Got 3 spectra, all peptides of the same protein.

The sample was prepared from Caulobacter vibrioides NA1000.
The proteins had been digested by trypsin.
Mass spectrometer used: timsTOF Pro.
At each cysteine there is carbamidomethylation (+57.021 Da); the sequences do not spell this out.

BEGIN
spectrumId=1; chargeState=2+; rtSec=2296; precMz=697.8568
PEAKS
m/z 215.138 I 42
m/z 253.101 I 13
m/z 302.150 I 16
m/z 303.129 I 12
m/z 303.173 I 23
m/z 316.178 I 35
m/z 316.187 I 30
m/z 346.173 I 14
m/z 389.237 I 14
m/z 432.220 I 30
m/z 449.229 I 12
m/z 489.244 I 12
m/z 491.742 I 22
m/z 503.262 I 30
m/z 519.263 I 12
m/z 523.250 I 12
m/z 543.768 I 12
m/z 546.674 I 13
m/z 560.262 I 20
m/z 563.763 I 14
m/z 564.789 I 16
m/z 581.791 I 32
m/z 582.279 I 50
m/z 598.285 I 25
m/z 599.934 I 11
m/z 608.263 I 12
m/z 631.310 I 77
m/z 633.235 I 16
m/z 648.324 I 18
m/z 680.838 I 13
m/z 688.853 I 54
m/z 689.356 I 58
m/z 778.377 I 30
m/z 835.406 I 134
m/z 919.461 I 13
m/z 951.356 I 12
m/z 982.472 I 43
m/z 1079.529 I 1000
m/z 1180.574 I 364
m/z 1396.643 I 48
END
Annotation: [(303.173, "y2 +QR"), (432.220, "y3 +E"), (503.262, "y4 +A"), (631.310, "y5 +Q"), (778.377, "y6 +F"), (835.406, "y7 +G"), (982.472, "y8 +F"), (491.742, "y8 2+"), (1079.529, "y9 +P"), (1180.574, "y10 +T"), (215.138, "b2 +TL"), (316.187, "b3 +T"), (581.791, "y10-H2O 2+"), (582.279, "y10-NH3 2+"), (688.853, "parent-H2O 2+"), (302.150, "int PFG"), (689.356, "parent-H2O 2+ iso1")]
Match: TLTPFGFQAEQR
Conf.: confident

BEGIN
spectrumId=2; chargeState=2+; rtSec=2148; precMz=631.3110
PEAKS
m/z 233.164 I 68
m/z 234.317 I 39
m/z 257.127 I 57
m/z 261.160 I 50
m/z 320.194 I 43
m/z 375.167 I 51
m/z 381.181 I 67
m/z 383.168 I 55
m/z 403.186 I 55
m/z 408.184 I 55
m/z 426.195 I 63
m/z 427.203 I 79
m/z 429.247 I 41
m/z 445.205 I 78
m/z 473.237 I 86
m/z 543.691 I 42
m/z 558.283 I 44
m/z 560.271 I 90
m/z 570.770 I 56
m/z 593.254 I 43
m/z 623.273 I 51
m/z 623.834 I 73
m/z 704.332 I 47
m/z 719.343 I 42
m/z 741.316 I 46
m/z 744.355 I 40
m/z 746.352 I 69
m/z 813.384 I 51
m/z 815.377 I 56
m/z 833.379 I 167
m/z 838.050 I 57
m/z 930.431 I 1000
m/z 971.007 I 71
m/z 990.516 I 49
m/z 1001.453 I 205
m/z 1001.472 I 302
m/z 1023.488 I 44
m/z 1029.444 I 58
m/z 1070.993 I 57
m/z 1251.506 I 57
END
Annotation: [(473.237, "y5"), (560.271, "y6 +S"), (746.352, "y7 +W"), (833.379, "y8 +S"), (930.431, "y9 +P"), (261.160, "b2 +FL"), (429.247, "b4 +AP"), (1001.472, "b9"), (815.377, "y8-H2O"), (408.184, "y8-H2O 2+"), (233.164, "a2")]
Match: FLAPSWSPDGGK
Conf.: confident

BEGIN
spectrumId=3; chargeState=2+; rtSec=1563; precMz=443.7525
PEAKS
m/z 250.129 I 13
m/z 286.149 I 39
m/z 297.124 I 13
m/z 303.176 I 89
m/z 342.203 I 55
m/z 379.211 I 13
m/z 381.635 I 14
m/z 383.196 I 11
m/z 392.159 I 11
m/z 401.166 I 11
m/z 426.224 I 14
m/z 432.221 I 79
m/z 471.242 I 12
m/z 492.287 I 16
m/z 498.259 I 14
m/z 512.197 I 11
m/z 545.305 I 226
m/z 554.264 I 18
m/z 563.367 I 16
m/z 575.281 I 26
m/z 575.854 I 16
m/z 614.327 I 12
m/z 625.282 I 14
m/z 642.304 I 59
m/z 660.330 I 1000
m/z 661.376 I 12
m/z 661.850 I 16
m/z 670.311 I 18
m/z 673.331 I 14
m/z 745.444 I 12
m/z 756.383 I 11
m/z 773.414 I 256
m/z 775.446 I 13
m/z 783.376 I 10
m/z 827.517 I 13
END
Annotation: [(303.176, "y2 +QR"), (432.221, "y3 +E"), (545.305, "y4 +L"), (660.330, "y5 +D"), (773.414, "y6 +I"), (342.203, "b3 +LID"), (286.149, "y2-NH3"), (756.383, "y6-NH3"), (471.242, "int IDLE")]
Match: LIDLEQR
Conf.: confident

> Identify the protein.
Aminoacyl peptidase (CCNA_02753, A0A0H3C9W9).

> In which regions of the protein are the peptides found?
FLAPSWSPDGGK (126-137), LIDLEQR (377-383), TLTPFGFQAEQR (709-720).

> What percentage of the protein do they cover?
31 of 819 amino acid residues (4%).